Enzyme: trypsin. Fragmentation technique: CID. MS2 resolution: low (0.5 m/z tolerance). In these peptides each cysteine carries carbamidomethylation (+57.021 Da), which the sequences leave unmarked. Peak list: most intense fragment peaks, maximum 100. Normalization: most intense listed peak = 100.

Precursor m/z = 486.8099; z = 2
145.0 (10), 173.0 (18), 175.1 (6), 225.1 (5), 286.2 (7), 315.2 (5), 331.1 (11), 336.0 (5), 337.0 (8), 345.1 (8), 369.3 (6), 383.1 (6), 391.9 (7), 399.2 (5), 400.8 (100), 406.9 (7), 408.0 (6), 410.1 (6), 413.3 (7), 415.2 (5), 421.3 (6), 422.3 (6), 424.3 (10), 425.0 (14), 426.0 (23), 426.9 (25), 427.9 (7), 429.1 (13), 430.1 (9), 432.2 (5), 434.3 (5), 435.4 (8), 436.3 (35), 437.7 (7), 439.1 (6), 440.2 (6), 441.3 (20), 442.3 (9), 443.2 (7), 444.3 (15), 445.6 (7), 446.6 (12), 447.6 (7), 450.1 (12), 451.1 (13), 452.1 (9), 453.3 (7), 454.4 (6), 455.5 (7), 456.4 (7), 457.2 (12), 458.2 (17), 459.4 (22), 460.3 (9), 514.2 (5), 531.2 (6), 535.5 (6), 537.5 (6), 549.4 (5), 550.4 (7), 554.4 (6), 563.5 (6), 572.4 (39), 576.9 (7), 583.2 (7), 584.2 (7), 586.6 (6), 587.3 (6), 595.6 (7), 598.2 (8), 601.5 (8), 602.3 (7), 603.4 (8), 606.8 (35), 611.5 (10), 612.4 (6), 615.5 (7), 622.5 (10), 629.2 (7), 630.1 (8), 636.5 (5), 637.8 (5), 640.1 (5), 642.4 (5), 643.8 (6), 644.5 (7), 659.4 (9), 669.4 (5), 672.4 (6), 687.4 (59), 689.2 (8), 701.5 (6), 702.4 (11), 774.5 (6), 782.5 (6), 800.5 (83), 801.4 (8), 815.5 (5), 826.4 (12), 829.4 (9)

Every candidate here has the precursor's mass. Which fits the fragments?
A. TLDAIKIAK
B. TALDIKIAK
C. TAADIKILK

Answer: B

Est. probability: 99%
Explained peaks:
400.8 y_7++
800.5 y_7+
687.4 y_6+
572.4 y_5+
436.3 y_8++
459.4 y_4+
173.0 b_2+
826.4 b_8+
331.1 y_3+
145.0 a_2+
460.3 y_4+ 13C
801.4 y_7+ 13C
286.2 b_3+
383.1 b_4-H2O+
782.5 y_7-H2O+
669.4 y_6-H2O+
642.4 b_6+
514.2 b_5+